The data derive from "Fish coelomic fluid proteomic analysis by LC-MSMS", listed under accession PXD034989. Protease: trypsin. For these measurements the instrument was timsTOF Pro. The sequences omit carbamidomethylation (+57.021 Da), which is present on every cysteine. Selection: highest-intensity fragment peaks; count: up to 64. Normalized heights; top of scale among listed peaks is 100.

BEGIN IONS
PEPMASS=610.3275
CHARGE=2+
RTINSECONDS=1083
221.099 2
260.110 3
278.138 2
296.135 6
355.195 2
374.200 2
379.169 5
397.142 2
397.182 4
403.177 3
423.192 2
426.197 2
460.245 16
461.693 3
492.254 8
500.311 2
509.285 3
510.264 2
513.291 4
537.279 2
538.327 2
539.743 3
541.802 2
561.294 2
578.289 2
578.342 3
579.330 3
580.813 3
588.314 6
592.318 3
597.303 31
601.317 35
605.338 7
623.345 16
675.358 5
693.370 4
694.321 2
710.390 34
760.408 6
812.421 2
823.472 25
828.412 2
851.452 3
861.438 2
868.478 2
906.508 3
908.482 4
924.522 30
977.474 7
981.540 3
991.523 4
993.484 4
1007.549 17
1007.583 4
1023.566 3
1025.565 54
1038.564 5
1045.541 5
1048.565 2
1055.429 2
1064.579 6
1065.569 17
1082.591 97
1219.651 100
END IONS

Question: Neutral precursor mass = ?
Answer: Using (m/z − 1.00728) × 2, the mass is 1218.640 Da.

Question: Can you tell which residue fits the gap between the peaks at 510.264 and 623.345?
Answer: The separation is 113.081, consistent with leucine or isoleucine (L/I) at residue mass 113.084.

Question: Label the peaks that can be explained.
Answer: y4 at 460.245, y5 at 597.303, y6 at 710.390, y7 at 823.472, y8 at 924.522, y9 at 1025.565, y9 2+ at 513.291, y10 at 1082.591, y10 2+ at 541.802, b3 at 296.135, b4 at 397.182, b5 at 510.264, b6 at 623.345, b7 at 760.408, b10 at 1045.541, y6-NH3 at 693.370, y8-H2O at 906.508, y9-H2O at 1007.549, y10-H2O at 1064.579, y10-NH3 at 1065.569, b4-H2O at 379.169, b5-H2O at 492.254, b6-H2O at 605.338, p-H2O 2+ at 601.317, p at 1219.651

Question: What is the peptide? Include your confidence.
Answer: HGTTILHGLDR
How sure: 0.99

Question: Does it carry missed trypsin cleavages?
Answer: No.

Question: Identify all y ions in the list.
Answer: y4, y5, y6, y7, y8, y9 and y10.

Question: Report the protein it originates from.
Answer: Hemoglobin beta embryonic-1.1 (LOC116059737, A0A8C9WXL1, Sander lucioperca), residues 108 to 118.

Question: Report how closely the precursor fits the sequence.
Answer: Against the calculated m/z of 610.3307, the error is -5.3 ppm.